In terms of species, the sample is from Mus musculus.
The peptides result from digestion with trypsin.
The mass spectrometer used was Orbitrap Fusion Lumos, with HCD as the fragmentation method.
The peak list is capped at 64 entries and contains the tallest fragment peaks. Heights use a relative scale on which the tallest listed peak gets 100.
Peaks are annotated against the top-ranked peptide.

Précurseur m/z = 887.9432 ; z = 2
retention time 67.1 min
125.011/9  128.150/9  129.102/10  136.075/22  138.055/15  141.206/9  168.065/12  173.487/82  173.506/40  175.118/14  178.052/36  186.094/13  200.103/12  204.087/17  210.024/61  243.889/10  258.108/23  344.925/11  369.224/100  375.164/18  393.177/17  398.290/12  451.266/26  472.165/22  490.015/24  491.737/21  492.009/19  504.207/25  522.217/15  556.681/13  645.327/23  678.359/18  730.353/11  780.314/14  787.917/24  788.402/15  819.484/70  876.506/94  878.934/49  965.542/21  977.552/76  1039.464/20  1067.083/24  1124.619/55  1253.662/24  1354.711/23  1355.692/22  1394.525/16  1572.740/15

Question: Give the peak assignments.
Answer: 175.118 is y(1) | 369.224 is y(3) | 819.484 is y(7) | 876.506 is y(8) | 977.552 is y(9) | 1124.619 is y(10) | 1253.662 is y(11) | 1354.711 is y(12) | 258.108 is b(3) | 522.217 is b(5) | 504.207 is b(5)-H2O | 780.314 is b(7)-H2O | 878.934 is p-H2O++ | 393.177 is internal AGYT | 451.266 is internal PPQK | 136.075 is imm(Y)

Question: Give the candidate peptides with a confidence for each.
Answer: EAGYTEFTGPPQKPPR, 99%

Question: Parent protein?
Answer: Protein-tyrosine kinase 2-beta (Ptk2b, Q9QVP9), residues 846 to 861.

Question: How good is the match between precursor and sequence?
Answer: Expected m/z 887.9416; deviation +1.8 ppm.

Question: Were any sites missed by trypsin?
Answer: Zero.